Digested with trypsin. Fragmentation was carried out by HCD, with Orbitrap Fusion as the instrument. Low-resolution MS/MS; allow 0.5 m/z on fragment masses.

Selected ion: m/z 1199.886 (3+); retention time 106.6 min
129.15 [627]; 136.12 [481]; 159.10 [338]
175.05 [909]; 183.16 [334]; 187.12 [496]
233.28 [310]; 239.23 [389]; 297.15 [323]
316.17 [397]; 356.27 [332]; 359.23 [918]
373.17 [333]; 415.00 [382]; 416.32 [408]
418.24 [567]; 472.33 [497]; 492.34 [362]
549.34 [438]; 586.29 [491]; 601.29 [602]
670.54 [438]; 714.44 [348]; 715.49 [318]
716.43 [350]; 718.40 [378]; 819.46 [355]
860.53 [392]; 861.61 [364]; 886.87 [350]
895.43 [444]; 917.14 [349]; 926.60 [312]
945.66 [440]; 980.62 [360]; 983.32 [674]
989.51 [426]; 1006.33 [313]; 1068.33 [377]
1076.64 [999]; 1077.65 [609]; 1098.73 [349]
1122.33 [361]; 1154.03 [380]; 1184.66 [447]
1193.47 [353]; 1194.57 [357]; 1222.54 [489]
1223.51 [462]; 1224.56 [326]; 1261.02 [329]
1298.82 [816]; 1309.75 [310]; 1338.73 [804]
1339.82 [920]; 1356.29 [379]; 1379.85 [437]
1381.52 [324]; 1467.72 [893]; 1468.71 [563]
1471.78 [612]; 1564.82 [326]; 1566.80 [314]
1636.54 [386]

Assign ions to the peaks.
y1	175.05
y3	359.23
y4	472.33
y5	601.29
y7	860.53
y8	989.51
y9	1076.64
y11	1338.73
y12	1467.72
y13	1566.80
b2	239.23
b4++	233.28
b9	983.32
b9++	492.34
b11++	549.34
b13	1339.82
b13++	670.54
y9 iso1	1077.65
y12 iso1	1468.71

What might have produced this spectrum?
THLLTSDSQGGNQMLDEGFVEDFSEQMEIAIR
Probability: 99%

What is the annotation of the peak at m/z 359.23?
The ion y3 accounts for m/z 359.23: the last 3 residues (AIR), charge 1+.

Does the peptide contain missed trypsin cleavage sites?
It has none.

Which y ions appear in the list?
y1, y3, y4, y5, y7, y8, y9, y11, y12 and y13.

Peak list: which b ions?
b2, b4, b9, b11 and b13.